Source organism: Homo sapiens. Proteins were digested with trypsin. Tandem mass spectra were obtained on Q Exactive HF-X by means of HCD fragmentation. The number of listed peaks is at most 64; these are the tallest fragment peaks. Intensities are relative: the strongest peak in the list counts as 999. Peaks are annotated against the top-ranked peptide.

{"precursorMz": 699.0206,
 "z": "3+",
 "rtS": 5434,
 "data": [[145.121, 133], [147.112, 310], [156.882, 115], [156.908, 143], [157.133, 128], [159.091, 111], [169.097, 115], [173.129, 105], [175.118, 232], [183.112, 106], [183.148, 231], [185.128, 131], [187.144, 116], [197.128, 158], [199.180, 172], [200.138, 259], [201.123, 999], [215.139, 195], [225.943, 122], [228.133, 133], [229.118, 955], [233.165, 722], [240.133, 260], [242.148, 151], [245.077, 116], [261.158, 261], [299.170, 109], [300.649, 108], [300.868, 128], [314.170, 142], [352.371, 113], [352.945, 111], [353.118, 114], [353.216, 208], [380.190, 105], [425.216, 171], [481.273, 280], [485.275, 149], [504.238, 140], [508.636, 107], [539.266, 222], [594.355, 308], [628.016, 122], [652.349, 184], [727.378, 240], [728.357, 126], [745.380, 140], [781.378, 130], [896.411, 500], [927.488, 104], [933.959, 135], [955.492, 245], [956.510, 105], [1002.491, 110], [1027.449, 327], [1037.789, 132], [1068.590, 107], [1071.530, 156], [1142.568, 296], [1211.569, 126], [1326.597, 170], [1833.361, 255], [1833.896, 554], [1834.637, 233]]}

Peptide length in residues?
It has 18 residues.

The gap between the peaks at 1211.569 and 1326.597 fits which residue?
That is a gap of 115.028, so it matches aspartate (D) (residue mass 115.027).

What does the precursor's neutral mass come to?
2094.040 Da, found by subtracting 1.00728 from the m/z and multiplying the difference by 3.

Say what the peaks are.
201.123: a2
229.118: b2
896.411: y7
1027.449: y8
147.112: y1
955.492: b9
539.266: y4
652.349: y5
425.216: y3
1326.597: y11
314.170: internal-LEA
504.238: internal-EINF
933.959: y16^2+
781.378: y6
1211.569: y10
1068.590: b10

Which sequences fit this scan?
1) VELEAKVDALMDEINFMK (99%)

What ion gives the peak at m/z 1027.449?
m/z 1027.449: y8, the last 8 residues (MDEINFMK), charge 1+.

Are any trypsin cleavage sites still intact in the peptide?
1, on the C-terminal side of K6.

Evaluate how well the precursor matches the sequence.
By calculation the m/z is 699.0198, which means an error of +1.1 ppm.

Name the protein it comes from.
Keratin, type II cytoskeletal 5 (KRT5, P13647), residues 287 to 304.